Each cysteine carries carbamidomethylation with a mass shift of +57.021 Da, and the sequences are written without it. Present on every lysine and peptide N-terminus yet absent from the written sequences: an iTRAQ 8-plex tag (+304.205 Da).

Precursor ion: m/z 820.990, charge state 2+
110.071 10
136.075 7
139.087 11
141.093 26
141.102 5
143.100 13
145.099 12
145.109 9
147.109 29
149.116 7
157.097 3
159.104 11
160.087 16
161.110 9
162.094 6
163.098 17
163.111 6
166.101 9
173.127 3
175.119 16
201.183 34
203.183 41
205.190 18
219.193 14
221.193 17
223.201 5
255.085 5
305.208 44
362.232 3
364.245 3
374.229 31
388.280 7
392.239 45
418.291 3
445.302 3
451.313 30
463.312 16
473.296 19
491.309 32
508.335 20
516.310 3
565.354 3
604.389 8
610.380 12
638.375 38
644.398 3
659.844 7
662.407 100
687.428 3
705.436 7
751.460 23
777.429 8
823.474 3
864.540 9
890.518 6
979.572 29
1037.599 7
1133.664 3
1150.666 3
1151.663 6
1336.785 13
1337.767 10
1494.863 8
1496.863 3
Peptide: SVFIIDPNK
Confidence in the match: very strong
PTMs: only the fixed ones
Intensity explained: 46%
Backbone bonds with an ion: 8 of 8
Source protein: Peroxiredoxin (MAE_36510, B0JNP3)
Protein's organism: Microcystis aeruginosa
Order not shown by the fragments: none
Fragment assignments:
y3: 662.407
b1: 392.239
whole tag: 305.208
b3: 638.375
b2: 491.309
y1: 451.313
b6: 979.572
b4: 751.460
b2-H2O: 473.296
a2: 463.312
a3: 610.380
b5: 864.540
y4: 777.429
y5: 890.518
y3-H2O: 644.398
y7: 1150.666
y2: 565.354
a1: 364.245

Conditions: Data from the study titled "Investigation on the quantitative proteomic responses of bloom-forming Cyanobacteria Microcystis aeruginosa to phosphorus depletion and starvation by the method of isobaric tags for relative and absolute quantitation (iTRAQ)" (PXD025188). Source organism: Microcystis aeruginosa. Recorded for this sample: strain: FACHB-905; material: cells; medium: BG-11 with varied phosphorus; time: 7 days; mixed conditions: phosphorus 5.4 mg/L (2 replicates), 0.054 mg/L (3 replicates), 0 mg/L (3 replicates); fraction: SCX fraction 10. Digestion protease: trypsin. Note that the data were acquired on Q Exactive HF with HCD fragmentation.